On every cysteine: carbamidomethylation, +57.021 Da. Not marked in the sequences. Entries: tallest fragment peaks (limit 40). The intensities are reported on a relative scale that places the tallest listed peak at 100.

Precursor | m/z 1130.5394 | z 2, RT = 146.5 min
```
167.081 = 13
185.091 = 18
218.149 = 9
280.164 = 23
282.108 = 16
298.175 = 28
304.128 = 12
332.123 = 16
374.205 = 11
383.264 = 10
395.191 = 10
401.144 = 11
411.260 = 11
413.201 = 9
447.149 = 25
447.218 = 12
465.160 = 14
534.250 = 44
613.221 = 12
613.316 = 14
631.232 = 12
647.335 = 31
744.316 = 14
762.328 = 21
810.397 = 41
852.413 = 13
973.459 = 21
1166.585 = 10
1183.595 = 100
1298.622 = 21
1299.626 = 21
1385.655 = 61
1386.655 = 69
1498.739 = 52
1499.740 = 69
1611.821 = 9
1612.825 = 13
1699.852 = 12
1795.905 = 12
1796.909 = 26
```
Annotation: y2 (218.149) | y4 (447.218) | y5 (534.250) | y6 (647.335) | y7 (810.397) | y8 (973.459) | y10 (1183.595) | y11 (1298.622) | y12 (1385.655) | y13 (1498.739) | y14 (1611.821) | y16 (1795.905) | b4 (465.160) | b7 (762.328) | b3-H2O (332.123) | b4-H2O (447.149) | b6-H2O (631.232) | b7-H2O (744.316) | internal-PS-H2O (167.081) | internal-PS (185.091) | internal-PSI-H2O (280.164) | internal-PSI (298.175) | internal-PLY (374.205) | internal-PSII (411.260) | internal-DPSI (413.201) | internal-PSIISD (613.316) | y11+i (1299.626) | y12+i (1386.655) | y13+i (1499.740) | y14+i (1612.825)
Candidate sequences:
#1 EGYDPSIISDPLYYLSNDAK [99%]
PTMs: none
Chemical formula: C102H150N22O36
Monoisotopic mass: 2259.0583 Da
Mass error: +2.6 ppm
Intensity explained: 86%
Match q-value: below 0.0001
Protein: long-chain-fatty-acid--CoA ligase (MEDL_19201, A0A8S3R9D1)

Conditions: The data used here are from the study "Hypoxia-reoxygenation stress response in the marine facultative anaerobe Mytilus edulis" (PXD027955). Source organism: Mytilus edulis. The peptides come from proteins digested with trypsin. Recorded on Q Exactive.